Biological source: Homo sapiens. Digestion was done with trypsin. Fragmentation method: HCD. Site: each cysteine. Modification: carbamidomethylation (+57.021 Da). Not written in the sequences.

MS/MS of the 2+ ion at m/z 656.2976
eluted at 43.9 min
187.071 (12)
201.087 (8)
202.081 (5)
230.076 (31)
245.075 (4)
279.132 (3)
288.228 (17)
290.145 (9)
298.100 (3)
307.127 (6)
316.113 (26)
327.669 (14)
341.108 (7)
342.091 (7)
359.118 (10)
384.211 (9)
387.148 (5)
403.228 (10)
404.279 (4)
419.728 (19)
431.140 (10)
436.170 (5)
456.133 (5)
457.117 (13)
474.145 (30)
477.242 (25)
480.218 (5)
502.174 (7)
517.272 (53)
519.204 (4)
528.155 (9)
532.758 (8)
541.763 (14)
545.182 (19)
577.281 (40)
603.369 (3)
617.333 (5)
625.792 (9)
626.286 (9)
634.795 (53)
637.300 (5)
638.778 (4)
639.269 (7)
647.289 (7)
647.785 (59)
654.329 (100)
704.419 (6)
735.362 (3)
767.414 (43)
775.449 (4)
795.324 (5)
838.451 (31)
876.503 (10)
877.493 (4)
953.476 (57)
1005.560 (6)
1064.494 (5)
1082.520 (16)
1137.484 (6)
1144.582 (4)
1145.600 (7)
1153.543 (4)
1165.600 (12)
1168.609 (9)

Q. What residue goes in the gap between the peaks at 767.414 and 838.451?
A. Taking the difference yields 71.037, in agreement with alanine (A), residue mass 71.037.

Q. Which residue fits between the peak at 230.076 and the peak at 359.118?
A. A gap of 129.042 fits glutamate (E), residue mass 129.043.

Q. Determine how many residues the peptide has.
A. 11 amino acid residues.

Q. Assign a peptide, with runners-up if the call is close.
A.
1. (carb)-DAEDALHNLDR, firm

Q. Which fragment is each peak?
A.
290.145 y2
403.228 y3
517.272 y4
654.329 y5
327.669 y5^2
767.414 y6
384.211 y6^2
838.451 y7
419.728 y7^2
953.476 y8
477.242 y8^2
1082.520 y9
541.763 y9^2
577.281 y10^2
230.076 b2
359.118 b3
474.145 b4
545.182 b5
795.324 b7
1137.484 b10
637.300 y5-17
532.758 y9-18^2
341.108 b3-18
456.133 b4-18
202.081 a2
647.289 precursor-18^2
647.785 precursor-17^2
187.071 int(DA)
201.087 int(AE)
245.075 int(ED)
298.100 int(AED-18)
316.113 int(AED)
387.148 int(AEDA)
480.218 int(HNLD)

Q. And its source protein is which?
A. Serine/arginine-rich splicing factor 10 (SRSF10, O75494), residues 63 to 73.

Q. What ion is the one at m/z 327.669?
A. m/z: 327.669 | Ion: y5^2 | Description: the last 5 residues (HNLDR), charge 2+

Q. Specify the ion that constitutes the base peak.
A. The ion at m/z 654.329 is y5, corresponding to the last 5 residues (HNLDR), charge 1+.

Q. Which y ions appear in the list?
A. y2, y3, y4, y5, y6, y7, y8, y9 and y10.